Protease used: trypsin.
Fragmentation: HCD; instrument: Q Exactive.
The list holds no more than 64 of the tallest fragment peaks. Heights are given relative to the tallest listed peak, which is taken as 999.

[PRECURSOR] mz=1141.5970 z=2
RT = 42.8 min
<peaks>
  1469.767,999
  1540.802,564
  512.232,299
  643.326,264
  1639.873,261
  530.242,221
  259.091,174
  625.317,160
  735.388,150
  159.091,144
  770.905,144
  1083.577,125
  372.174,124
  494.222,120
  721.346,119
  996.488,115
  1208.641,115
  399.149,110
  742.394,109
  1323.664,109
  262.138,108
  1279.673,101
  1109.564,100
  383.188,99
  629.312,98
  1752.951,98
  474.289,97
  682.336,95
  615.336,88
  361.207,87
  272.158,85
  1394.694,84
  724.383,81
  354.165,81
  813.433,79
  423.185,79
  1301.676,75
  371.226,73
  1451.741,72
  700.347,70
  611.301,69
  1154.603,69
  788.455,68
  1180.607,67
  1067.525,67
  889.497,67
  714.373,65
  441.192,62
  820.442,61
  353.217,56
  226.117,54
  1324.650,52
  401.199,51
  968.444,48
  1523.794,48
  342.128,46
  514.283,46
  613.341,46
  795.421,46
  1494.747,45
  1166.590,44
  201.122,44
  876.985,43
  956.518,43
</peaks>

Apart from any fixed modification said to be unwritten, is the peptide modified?
Yes, as follows: carbamidomethylation on H13.

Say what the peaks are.
internal-LS (201.122), b2+ (259.091), y2+ (262.138), internal-LSA (272.158), b3-H2O+ (354.165), y3+ (361.207), internal-SALV (371.226), b3+ (372.174), internal-ELSA (401.199), b4-H2O+ (441.192), y4+ (474.289), b5-H2O+ (512.232), b5+ (530.242), a6+ (615.336), b6-H2O+ (625.317), b6+ (643.326), b7-H2O+ (724.383), y13++ (735.388), b7+ (742.394), y14++ (770.905), b8-H2O+ (795.421), b8+ (813.433), y15++ (820.442), y16++ (876.985), y8+ (889.497), y9+ (1083.577), y10+ (1154.603), y11+ (1301.676), y13+ (1469.767), b14+ (1494.747), y14+ (1540.802), y15+ (1639.873), y16+ (1752.951)

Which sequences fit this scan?
EELSALVAPAFAH[Carbamidomethyl]TSQVLVDK
Conf.: probable

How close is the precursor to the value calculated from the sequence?
Compared with the calculated m/z (1141.6050), the error amounts to -7.0 ppm.

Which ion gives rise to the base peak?
Ion y13+ is the peak at m/z 1469.767: the last 13 residues (PAFAHTSQVLVDK), charge 1+.

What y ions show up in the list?
y2, y3, y4, y8, y9, y10, y11, y13, y14, y15 and y16.